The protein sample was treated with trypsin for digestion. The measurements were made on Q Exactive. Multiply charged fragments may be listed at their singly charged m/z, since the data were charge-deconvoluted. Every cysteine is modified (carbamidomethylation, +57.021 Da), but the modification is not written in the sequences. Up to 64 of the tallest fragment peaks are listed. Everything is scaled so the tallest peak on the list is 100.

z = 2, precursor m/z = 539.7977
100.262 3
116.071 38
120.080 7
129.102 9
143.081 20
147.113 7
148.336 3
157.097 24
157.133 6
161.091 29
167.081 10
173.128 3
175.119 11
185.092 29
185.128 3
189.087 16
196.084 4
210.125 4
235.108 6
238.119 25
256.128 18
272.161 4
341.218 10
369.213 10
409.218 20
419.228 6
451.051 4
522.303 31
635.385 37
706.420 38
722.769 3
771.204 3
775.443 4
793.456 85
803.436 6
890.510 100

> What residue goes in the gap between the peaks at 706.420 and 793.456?
Spacing 87.036 -> serine (S), residue mass 87.032.

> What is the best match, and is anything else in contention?
STPSALIFSR - very strong, 99%

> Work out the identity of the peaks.
mz,ion
175.119,y1
409.218,y3
522.303,y4
635.385,y5
706.420,y6
793.456,y7
890.510,y8
189.087,b2
775.443,y7-18
161.091,a2
157.097,internal PS-28
157.133,internal AL-28
167.081,internal PS-18
185.092,internal PS
185.128,internal AL
235.108,internal FS
238.119,internal PSA-18
256.128,internal PSA
272.161,internal SAL
369.213,internal PSAL
120.080,immonium F

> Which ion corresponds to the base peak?
You are looking at y8 at m/z 890.510, which corresponds to the last 8 residues (PSALIFSR), charge 1+.

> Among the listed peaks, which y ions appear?
y1, y3, y4, y5, y6, y7 and y8.

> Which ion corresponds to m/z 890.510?
m/z: 890.510 | Ion: y8 | Description: the last 8 residues (PSALIFSR), charge 1+

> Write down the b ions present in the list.
b2.